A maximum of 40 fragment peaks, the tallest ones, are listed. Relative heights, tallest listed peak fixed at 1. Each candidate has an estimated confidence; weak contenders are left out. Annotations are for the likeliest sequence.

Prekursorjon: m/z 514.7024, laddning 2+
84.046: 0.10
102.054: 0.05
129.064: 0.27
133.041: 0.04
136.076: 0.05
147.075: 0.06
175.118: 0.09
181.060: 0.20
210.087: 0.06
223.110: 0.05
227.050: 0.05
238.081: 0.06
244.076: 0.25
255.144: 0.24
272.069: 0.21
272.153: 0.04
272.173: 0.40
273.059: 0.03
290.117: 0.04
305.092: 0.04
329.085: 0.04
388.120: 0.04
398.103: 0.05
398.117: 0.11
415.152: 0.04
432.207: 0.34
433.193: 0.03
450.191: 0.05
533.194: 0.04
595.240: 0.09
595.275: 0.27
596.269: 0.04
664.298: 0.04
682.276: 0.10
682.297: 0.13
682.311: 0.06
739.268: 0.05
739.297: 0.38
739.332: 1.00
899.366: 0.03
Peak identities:
* 175.118 = y1
* 272.173 = y2
* 432.207 = y3
* 595.275 = y4
* 682.297 = y5
* 739.332 = y6
* 899.366 = y7
* 450.191 = y7(2+)
* 255.144 = y2-NH3
* 664.298 = y5-H2O
* 272.069 = b2-H2O
* 329.085 = b3-H2O
* 102.054 = a1
* 305.092 = internal C(+57.02)GS
* 84.046 = immonium E-H2O
* 136.076 = immonium Y
* 596.269 = y4 M+1
Ranked matches:
* EC(+57.02)GSYC(+57.02)PR	secure, 99%
Modified residues: carbamidomethylation on C2 and carbamidomethylation on C6; Calculated monoisotopic mass: 1027.3852 Da; Error: +5.0 ppm; Intensity explained: 59%; Backbone bonds with an ion: 7 of 7; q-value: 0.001; Neutral mass: 1027.390 Da; Stretches of unproven order: none

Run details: Material from Xenopus laevis was analysed. Cleaved with trypsin.